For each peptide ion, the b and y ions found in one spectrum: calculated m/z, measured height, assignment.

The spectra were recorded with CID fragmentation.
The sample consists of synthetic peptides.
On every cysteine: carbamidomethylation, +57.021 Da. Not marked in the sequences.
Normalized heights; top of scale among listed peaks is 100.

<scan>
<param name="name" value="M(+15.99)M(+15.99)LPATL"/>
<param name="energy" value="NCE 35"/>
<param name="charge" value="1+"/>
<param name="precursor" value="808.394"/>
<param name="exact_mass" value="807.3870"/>
<mz>233.15 295.08 401.24 408.16 505.21 514.32 576.25 661.36 677.30</mz>
<intensity>2 33 44 100 4 34 61 6 66</intensity>
<ann>"y2" "b2" "y4" "b3" "b4" "y5" "b5" "y6" "b6"</ann>
</scan>

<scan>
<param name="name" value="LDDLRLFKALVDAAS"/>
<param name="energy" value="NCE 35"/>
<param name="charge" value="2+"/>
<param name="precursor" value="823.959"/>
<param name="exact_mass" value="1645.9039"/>
<mz>344.15 363.15 457.23 462.22 501.29 536.81 575.30 593.35 595.85 613.33 642.89 646.34 652.39 700.40 709.90 726.41 735.92 767.42 771.44 774.44 873.48 921.50 1001.58 1034.59 1072.61 1185.70 1190.69 1284.77 1399.79</mz>
<intensity>5 2 6 4 5 16 4 11 2 21 16 6 80 60 51 26 30 9 54 12 100 4 53 4 39 32 2 20 3</intensity>
<ann>"b3" "y4" "b4" "y5" "b8^2" "b9^2" "y6" "b10^2" "y11^2" "b5" "b11^2" "y7" "y12^2" "b12^2" "y13^2" "b6" "b13^2" "y14^2" "b14^2" "y8" "b7" "y9" "b8" "y10" "b9" "b10" "y11" "b11" "b12"</ann>
</scan>

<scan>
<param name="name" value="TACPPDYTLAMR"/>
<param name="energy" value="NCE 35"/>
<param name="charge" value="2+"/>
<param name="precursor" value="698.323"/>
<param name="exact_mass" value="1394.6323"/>
<mz>333.12 377.20 483.74 532.27 591.33 612.28 642.26 754.39 805.32 906.37 966.47 1063.52 1223.55</mz>
<intensity>6 2 2 61 2 100 1 4 1 5 5 75 2</intensity>
<ann>"b3" "y3" "y8^2" "y9^2" "y5" "y10^2" "b6" "y6" "b7" "b8" "y8" "y9" "y10"</ann>
</scan>

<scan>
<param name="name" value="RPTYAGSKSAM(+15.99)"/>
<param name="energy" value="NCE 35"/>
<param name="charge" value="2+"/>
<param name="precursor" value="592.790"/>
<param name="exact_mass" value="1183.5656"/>
<mz>237.09 254.16 324.12 355.21 367.19 431.23 452.22 466.21 474.75 510.27 514.74 518.27 539.25 646.33 667.31 733.36 830.37 861.46 931.42 948.49 1019.53 1028.47</mz>
<intensity>15 10 16 2 2 12 11 37 27 79 8 18 19 20 7 34 3 100 9 20 22 14</intensity>
<ann>"y2" "b2" "y3" "b3" "b7^2" "b8^2" "y4" "y9^2" "b9^2" "b10^2" "y10^2" "b4" "y5" "b6" "y7" "b7" "y8" "b8" "y9" "b9" "b10" "y10"</ann>
</scan>

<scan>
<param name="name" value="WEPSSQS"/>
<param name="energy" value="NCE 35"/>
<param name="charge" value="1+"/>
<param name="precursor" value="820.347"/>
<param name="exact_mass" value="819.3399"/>
<mz>321.14 505.23 587.25 715.30</mz>
<intensity>1 100 4 15</intensity>
<ann>"y3" "y5" "b5" "b6"</ann>
</scan>